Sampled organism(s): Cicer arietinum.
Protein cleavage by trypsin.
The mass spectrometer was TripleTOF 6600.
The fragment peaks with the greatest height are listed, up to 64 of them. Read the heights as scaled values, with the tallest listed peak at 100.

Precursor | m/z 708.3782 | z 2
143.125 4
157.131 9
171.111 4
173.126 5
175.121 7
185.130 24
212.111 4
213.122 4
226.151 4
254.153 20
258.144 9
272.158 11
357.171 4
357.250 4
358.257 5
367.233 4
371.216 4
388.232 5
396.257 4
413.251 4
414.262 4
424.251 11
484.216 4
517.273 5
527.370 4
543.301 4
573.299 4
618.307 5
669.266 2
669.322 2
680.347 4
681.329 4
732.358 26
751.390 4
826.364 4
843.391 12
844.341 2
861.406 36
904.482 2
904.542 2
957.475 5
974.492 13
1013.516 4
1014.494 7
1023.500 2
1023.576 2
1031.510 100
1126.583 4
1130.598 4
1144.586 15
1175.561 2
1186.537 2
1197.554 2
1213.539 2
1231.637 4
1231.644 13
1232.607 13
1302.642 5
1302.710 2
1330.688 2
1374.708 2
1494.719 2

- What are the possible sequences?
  {"LASIGLENTEVNR": 0.99}

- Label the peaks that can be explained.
  y9: 1031.510
y7: 861.406
y6: 732.358
b2: 185.130
b3-H2O: 254.153
y10: 1144.586
y8: 974.492
y7-H2O: 843.391
b5-H2O: 424.251
b3: 272.158
a2: 157.131
int(SIG): 258.144
y1: 175.121
y9-NH3: 1014.494
y3: 388.232
y4: 517.273
y8-NH3: 957.475
y12: 1302.642
b4-H2O: 367.233
y9-H2O: 1013.516
y10-H2O: 1126.583
y11: 1231.637

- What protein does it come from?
  Fructose-bisphosphate aldolase (LOC101496901, A0A1S2YNM8), residues 84 to 96; it is shared, with other genes numbering 1.